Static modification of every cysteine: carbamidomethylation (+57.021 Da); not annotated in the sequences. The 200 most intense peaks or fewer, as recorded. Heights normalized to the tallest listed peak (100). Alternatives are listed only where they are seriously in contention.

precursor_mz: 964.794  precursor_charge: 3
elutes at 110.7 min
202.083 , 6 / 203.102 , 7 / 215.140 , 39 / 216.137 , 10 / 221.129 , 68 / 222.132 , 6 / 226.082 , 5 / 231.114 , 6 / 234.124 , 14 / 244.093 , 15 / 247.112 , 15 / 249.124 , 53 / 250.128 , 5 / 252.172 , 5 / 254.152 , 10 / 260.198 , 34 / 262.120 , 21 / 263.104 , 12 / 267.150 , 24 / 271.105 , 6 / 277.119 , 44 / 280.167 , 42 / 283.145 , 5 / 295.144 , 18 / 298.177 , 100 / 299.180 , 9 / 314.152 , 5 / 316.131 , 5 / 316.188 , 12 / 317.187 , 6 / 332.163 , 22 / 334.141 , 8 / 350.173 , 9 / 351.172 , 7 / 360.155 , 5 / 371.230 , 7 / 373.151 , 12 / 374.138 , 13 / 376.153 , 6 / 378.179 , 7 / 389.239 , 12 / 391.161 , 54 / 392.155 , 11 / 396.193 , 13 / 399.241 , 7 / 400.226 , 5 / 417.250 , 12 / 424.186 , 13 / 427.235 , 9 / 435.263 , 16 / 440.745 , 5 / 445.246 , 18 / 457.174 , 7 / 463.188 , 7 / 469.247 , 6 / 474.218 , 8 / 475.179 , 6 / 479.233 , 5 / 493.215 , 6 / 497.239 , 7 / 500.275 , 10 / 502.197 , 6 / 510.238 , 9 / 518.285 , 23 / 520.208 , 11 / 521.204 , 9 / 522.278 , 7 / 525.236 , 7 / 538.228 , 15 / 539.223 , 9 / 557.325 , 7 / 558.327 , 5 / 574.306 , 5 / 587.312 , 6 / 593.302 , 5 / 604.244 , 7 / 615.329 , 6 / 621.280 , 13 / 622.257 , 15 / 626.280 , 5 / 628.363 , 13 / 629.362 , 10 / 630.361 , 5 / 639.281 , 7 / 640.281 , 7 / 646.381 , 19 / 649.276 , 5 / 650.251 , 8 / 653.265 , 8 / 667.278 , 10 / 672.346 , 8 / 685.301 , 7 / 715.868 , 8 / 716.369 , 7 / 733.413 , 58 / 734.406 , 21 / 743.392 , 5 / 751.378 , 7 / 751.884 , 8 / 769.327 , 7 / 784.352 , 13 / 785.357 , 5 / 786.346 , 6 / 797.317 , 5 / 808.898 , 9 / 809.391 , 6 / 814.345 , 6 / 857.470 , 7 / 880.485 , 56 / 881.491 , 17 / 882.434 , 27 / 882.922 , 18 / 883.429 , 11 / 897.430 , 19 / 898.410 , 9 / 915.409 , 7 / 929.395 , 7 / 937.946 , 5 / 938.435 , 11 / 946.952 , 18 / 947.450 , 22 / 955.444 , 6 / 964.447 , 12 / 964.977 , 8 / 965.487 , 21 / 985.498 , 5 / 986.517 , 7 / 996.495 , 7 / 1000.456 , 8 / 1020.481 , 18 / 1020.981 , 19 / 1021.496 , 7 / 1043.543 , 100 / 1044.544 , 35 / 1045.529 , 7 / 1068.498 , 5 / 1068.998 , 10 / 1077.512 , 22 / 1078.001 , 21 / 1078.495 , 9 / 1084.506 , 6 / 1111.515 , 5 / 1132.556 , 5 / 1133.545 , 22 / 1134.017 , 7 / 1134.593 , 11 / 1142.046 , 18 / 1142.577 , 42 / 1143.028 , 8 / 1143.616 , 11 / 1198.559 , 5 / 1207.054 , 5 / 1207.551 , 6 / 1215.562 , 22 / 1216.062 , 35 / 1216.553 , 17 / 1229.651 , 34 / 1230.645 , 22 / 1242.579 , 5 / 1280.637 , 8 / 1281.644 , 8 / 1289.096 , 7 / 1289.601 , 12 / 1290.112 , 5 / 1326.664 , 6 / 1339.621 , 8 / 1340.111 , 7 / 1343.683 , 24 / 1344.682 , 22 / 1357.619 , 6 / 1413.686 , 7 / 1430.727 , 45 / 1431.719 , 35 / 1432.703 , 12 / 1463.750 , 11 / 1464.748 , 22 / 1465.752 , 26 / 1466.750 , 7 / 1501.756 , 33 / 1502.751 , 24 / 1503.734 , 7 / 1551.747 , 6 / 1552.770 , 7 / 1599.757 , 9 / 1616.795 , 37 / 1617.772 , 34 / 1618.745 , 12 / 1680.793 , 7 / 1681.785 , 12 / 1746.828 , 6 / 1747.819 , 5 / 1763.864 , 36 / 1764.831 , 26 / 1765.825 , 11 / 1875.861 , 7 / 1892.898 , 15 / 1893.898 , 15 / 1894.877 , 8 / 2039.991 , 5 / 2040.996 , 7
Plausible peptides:
1) LTTFFENFEFDASNSVYFSKEEIK | 99%
Modified residues: none
Formula: C135H190N28O43
Cleavages seen: 20 of 23
Precursor neutral mass: 2891.360 Da
Order taken from the database: L1-T2, S15-V16, I23-K24
Annotated peaks:
int SN 202.083
int TT 203.102
b2 215.140
int SK 216.137
int TF-CO 221.129
int TF-CO 13C 222.132
int EN-H2O 226.082
int TF-H2O 231.114
int NF-CO 234.124
int EN 244.093
int TF 249.124
int TF 13C 250.128
y2 260.198
int NF 262.120
int FD 263.104
int FF-CO 267.150
int FE 277.119
int FF 295.144
b3-H2O 298.177
b3-H2O 13C 299.180
b3 316.188
int TTF-H2O 332.163
int FDA 334.141
int TTF 350.173
int ASNS 360.155
y3-H2O 371.230
int FEN-H2O 373.151
y3 389.239
int FEN 391.161
int TFF 396.193
int FFE 424.186
y7++ 440.745
b4-H2O 445.246
int TTFF 497.239
y4-H2O 500.275
y4 518.285
int ENFE 520.208
y8++ 522.278
int TFFE 525.236
int FFEN 538.228
y10++ 615.329
y5-H2O 628.363
y5-H2O 13C 629.362
y5-H2O 13C2 630.361
y5 646.381
y11++ 672.346
y12++ 715.868
y12++ 13C 716.369
y6 733.413
y13++ 751.378
y13++ 13C 751.884
y14++ 808.898
y7 880.485
y7 13C 881.491
y15++ 882.434
y16-H2O++ 937.946
y16-NH3++ 938.435
y16++ 946.952
y16++ 13C 947.450
y17++ 1020.481
y17++ 13C 1020.981
y8 1043.543
y8 13C 1044.544
y18-H2O++ 1068.498
y18-NH3++ 1068.998
y18++ 1077.512
b9-H2O 1111.515
y19++ 1142.046
y20-NH3++ 1207.054
y20-NH3++ 13C 1207.551
y20++ 1215.562
y20++ 13C 1216.062
y10 1229.651
y10 13C 1230.645
y21++ 1289.096
y21++ 13C 1289.601
y21++ 13C2 1290.112
y11-NH3 1326.664
y22++ 1339.621
y11 1343.683
y11 13C 1344.682
y12-NH3 1413.686
y12 1430.727
y12 13C 1431.719
y13 1501.756
y13 13C 1502.751
y14-NH3 1599.757
y14 1616.795
y15-NH3 1746.828
y15-NH3 13C 1747.819
y15 1763.864
y16-NH3 1875.861
y16 1892.898
y16 13C 1893.898
y17 2039.991
y17 13C 2040.996
Likely interfering peptide: VM[Oxidation]ESPSFFELDAPVWR, charge 2, m/z 963.46; its peaks: b2 247.112, b3 376.153, b4 463.188, y4 557.325, y6 743.392

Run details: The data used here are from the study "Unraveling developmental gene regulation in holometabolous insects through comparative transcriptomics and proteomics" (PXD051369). This sample is of Bombyx mori origin. The sample: material: whole animal; time: pupa, day 3 post-pupation; stage: pupa. The peptides result from digestion with trypsin. Setup: Orbitrap Exploris 480, HCD.